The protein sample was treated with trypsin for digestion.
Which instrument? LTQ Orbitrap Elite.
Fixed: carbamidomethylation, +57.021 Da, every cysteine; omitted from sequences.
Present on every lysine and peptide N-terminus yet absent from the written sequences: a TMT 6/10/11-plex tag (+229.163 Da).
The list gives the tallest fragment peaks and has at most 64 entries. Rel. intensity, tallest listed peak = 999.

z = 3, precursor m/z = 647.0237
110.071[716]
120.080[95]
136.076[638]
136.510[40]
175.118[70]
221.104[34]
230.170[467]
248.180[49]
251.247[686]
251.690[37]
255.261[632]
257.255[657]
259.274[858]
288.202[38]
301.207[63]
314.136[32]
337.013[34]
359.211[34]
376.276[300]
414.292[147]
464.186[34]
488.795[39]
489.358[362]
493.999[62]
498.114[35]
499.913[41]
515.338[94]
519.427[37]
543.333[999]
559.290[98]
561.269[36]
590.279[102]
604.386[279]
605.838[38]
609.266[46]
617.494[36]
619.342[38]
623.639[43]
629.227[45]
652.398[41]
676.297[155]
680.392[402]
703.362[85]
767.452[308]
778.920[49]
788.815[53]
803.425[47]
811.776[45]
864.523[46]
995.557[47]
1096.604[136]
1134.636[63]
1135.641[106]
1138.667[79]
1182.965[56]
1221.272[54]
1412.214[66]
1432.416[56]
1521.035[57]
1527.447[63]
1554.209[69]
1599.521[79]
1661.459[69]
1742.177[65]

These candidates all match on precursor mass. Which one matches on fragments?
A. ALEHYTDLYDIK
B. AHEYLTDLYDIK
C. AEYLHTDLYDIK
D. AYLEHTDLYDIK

Selected: A, ALEHYTDLYDIK. Tally of matched b and y ions: 10 for A, 7 for B, 7 for C and 7 for D.

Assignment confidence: confident
Interpreted peaks: Imm-H (110.071) | Imm-Y (136.076) | cleaved tag (230.170) | b1 (301.207) | y1 (376.276) | b2 (414.292) | y2 (489.358) | a3 (515.338) | b3 (543.333) | y3 (604.386) | a4 (652.398) | b4 (680.392) | y4 (767.452) | y6 (995.557) | y7 (1096.604)